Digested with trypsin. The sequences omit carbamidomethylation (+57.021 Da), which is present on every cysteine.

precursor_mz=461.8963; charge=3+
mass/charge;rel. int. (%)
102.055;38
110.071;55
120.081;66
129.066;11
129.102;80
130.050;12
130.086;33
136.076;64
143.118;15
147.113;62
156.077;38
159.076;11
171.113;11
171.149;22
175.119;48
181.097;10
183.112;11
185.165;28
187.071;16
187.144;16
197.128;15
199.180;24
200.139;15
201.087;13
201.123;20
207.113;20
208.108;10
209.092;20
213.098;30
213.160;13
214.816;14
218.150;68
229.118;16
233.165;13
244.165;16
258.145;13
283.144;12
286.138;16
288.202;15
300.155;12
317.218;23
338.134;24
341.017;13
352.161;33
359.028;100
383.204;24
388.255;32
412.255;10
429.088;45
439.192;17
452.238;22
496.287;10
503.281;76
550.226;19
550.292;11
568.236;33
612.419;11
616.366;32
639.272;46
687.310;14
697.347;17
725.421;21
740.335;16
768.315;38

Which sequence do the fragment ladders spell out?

Precursor m/z 461.8963 at 3+ works out to 1382.667 Da neutral mass.

Starting from water plus a proton (19.018), the y series reads from the C-terminus:
y1 147.113: +128.095 = K
y2 218.150: +71.037 = A
y3 317.218: +99.068 = V
y4 388.255: +71.037 = A
y5 503.281: +115.026 = D
y6 616.366: +113.085 = L/I
MH+ exceeds the last y ion by 767.31, corresponding to a gap of unknown composition

b ladder as read from the N-terminus, with a proton (1.007) as the base:
b? 352.161: +351.154 = a gap of unknown composition
b? 439.192: +87.031 = S
b? 568.236: +129.044 = E
b? 639.272: +71.036 = A
b? 768.315: +129.043 = E

From these steps alone: (351.154 Da)SEAELDAVAK. Any L could be I.

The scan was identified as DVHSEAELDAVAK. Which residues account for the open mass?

351.154 = DVH (calculated 351.154)
Total: 1382.668 Da calculated, 1382.667 Da from the precursor.

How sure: confident, 99%
Fragment annotation: imm. E = 102.055, imm. H = 110.071, y1-H2O = 129.102, y1-NH3 = 130.086, y1 = 147.113, y2-H2O = 200.139, y2-NH3 = 201.123, y2 = 218.150, DAV internal = 286.138, LDA internal = 300.155, y3 = 317.218, b3 = 352.161, y4 = 388.255, b4 = 439.192, y5 = 503.281, b5-H2O = 550.226, b5 = 568.236, y6 = 616.366, b6 = 639.272, b7 = 768.315